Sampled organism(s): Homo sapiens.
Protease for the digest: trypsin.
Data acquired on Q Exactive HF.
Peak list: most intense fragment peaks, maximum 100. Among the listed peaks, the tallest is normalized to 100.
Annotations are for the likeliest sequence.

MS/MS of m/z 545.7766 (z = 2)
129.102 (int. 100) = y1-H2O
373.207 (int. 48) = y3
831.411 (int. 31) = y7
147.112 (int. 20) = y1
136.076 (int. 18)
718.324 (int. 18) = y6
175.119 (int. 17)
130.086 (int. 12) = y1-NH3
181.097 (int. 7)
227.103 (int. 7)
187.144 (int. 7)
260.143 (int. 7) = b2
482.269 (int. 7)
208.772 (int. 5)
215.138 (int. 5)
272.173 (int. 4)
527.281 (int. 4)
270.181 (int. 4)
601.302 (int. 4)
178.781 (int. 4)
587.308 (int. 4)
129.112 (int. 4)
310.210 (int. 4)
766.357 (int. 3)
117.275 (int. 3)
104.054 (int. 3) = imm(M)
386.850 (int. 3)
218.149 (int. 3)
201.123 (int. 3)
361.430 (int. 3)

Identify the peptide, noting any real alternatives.
MKLTEDPEK, strong